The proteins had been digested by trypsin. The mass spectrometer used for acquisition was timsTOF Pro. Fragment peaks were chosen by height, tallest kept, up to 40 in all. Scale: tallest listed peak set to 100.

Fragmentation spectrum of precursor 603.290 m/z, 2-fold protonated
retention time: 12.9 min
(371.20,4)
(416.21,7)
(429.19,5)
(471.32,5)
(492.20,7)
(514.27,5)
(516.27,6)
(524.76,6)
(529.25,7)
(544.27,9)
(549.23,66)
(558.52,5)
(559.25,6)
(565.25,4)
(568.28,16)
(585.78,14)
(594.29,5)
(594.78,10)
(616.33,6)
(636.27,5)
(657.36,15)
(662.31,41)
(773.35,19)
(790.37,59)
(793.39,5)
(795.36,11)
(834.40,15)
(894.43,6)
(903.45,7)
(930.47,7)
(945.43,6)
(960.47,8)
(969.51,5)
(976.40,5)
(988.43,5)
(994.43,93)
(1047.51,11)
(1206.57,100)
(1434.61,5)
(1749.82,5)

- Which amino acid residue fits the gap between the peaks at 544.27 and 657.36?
  The separation is 113.09, consistent with leucine or isoleucine (L/I) at residue mass 113.08.

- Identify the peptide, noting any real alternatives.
  ASSGLQLGSDDR 0.99

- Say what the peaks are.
  549.23: y5
790.37: y7
662.31: y6
773.35: y7-NH3
657.36: b7
1047.51: y10
594.78: precursor-NH3^2+
544.27: b6
960.47: y9
903.45: y8
416.21: b5
492.20: y4
559.25: y11-NH3^2+
594.29: precursor-H2O^2+

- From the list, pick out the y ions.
  y4, y5, y6, y7, y8, y9 and y10.

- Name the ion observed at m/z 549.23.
  The m/z 549.23 peak is y5, meaning the last 5 residues (GSDDR), charge 1+.

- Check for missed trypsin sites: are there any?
  No missed cleavages.